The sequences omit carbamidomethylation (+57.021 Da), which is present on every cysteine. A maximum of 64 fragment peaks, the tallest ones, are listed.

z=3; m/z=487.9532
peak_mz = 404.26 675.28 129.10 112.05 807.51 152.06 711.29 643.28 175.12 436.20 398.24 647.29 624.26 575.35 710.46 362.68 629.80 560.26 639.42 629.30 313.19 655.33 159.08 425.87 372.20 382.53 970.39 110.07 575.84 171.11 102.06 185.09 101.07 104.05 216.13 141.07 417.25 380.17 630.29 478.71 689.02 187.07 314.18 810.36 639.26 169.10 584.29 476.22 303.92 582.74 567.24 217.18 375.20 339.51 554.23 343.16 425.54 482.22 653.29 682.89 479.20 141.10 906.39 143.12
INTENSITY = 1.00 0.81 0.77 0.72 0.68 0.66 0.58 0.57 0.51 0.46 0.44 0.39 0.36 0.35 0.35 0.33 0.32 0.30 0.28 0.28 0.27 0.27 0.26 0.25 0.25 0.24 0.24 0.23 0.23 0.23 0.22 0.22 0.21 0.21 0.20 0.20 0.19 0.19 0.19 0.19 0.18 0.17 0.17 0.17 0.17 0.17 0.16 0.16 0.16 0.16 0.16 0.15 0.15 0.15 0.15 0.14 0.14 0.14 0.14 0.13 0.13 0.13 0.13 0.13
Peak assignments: y4 = 398.24, y6 = 639.42, y7 = 710.46, y8 = 807.51, y8++ = 404.26, y14++ = 682.89, b2 = 185.09, b3 = 313.19, b7 = 655.33, y1-H2O = 129.10, PSSA internal = 343.16
Match: PSKPSSAPALKPGPK
Estimated probability: 0.99
Modified residues: none | Elemental formula: C66H112N18O19 | Error: +1.8 ppm | Explained intensity: 25% | Backbone bonds with an ion: 7 of 14 | Taxon: Mus musculus

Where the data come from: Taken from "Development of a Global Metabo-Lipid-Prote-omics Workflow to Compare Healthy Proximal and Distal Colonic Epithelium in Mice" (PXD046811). The sample analysed here came from Mus musculus. Digest: trypsin. Note that the data were acquired on Q Exactive HF-X with HCD fragmentation.